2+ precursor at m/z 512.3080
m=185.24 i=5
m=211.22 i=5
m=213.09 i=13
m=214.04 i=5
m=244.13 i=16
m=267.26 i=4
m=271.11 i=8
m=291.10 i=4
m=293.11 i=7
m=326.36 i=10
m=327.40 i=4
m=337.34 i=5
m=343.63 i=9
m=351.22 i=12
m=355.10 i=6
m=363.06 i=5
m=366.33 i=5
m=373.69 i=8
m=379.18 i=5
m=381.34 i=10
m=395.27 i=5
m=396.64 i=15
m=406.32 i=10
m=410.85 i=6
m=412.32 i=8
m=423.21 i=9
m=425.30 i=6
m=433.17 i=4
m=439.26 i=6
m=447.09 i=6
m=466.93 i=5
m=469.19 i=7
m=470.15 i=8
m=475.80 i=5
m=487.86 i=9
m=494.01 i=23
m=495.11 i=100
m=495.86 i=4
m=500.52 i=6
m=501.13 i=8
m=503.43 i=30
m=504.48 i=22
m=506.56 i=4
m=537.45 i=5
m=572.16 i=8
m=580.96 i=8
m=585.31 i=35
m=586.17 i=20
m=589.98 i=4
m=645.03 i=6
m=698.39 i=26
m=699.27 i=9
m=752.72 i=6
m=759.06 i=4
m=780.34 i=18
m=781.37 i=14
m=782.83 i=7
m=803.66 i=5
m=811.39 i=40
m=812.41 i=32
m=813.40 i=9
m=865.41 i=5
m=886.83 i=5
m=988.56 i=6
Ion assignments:
- y2, 244.13
- y5, 585.31
- y5^2+, 293.11
- y6, 698.39
- y7, 811.39
- y7^2+, 406.32
- b2, 213.09
- b3, 326.36
- b4, 439.26
- b7, 780.34
- y4-18, 470.15
- a2, 185.24
- precursor-18^2+, 503.43
- y6 M+1, 699.27
Match: VLLLPEDPK - 98%
Molecular formula: C48H82N10O14
Calculated monoisotopic mass: 1022.6012 Da
Mass error: +0.2 ppm
Cleavages seen: 4 of 8
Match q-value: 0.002
Observed mass: 1022.601 Da
Order not shown by the fragments: V1-L2, P5-D7, P8-K9

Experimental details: Species: Ceratopteris richardii. Recorded for this sample: run type: fraction series; material: frond extract; extract: native extract, size exclusion chromatography. Proteins were cut into peptides with trypsin. Instrument: Orbitrap Fusion. MS2 resolution: low (0.5 m/z tolerance).